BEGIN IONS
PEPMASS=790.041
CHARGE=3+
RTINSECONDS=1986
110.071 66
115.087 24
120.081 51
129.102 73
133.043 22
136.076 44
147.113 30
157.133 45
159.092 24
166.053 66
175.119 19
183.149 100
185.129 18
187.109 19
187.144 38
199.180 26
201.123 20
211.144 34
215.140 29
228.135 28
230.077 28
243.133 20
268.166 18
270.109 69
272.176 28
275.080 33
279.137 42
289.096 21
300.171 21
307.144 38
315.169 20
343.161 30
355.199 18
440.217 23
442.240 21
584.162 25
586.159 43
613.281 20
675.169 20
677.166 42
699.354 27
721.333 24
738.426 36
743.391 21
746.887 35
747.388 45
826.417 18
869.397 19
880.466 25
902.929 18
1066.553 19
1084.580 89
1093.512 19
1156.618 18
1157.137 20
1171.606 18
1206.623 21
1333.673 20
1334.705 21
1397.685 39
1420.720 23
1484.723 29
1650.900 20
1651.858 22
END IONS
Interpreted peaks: y(1) 166.053, y(2) 279.137, y(7) 880.466, y(10) 1171.606, y(12) 1397.685, y(12)^2 699.354, y(13) 1484.723, b(3) 270.109, b(5) 440.217, y(2)-64 215.140, y(13)-64 1420.720, b(21)-17^2 1093.512, internal LGG 228.135, internal PLG 268.166, internal GGC(+57.02) 275.080, internal QVS 315.169, internal PLGGC(+57.02)Q 613.281, imm(H) 110.071, imm(C(cam)) 133.043, imm(Y) 136.076
Assignment: GDPLGGC(+57.02)QVSPEGYAHLTHLLM(+15.99) (prob. 90%)
Molecular formula: C102H158N28O33S2; Calculated monoisotopic mass: 2367.0988 Da; Bond coverage: 8 of 21; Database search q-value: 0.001; Species: Homo sapiens; Neutral mass: 2367.101 Da; Order not shown by the fragments: G1-P3, L4-G5, G6-V9, P11-E12, G13-A15, H16-L20

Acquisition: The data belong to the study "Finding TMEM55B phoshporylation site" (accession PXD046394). The sample originates from Homo sapiens. Experimental condition: strain: U2OS; material: cells; genotype: TMEM55B wild type-GFP expression (adenovirus); extract: GFP pull-down, gel band, chymotrypsin digest. Instrument = Orbitrap Fusion Lumos; fragmentation = HCD.